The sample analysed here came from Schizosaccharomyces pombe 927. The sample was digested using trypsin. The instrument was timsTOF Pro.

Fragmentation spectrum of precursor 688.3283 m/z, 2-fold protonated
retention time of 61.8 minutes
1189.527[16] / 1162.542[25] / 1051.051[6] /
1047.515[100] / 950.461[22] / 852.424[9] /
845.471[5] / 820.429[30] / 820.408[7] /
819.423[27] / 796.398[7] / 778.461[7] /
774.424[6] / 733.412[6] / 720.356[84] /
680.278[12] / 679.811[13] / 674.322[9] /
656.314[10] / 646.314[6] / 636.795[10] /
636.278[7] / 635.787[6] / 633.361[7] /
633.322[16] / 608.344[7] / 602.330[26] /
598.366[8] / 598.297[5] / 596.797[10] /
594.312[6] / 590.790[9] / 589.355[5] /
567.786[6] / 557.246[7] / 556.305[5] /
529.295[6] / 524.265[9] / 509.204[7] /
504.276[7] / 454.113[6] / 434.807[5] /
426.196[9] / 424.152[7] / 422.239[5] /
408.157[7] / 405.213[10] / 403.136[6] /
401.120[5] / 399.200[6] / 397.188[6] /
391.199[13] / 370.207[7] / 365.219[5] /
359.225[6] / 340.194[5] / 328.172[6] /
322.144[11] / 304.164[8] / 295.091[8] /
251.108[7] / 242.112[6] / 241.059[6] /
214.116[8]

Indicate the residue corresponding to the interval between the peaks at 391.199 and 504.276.
The spacing comes out at 113.077. That corresponds to leucine or isoleucine (L/I), residue mass 113.084.

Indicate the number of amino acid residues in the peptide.
Residues: 12.

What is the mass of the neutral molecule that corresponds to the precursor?
The value is 1374.642 Da, the product of (m/z − 1.00728) and 2.

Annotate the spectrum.
304.164: y(2) | 391.199: y(3) | 504.276: y(4) | 633.322: y(5) | 720.356: y(6) | 819.423: y(7) | 950.461: y(8) | 1047.515: y(9) | 524.265: y(9)^2+ | 1162.542: y(10) | 214.116: b(2) | 426.196: b(4) | 557.246: b(5) | 656.314: b(6) | 679.811: prec-17^2+ | 328.172: internal-PMV

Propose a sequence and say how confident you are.
NVDPMVSELSER, confident, 99%

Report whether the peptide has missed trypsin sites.
Missed sites: 0.

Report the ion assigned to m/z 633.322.
m/z 633.322 is labelled y(5), which refers to the last 5 residues (ELSER), charge 1+.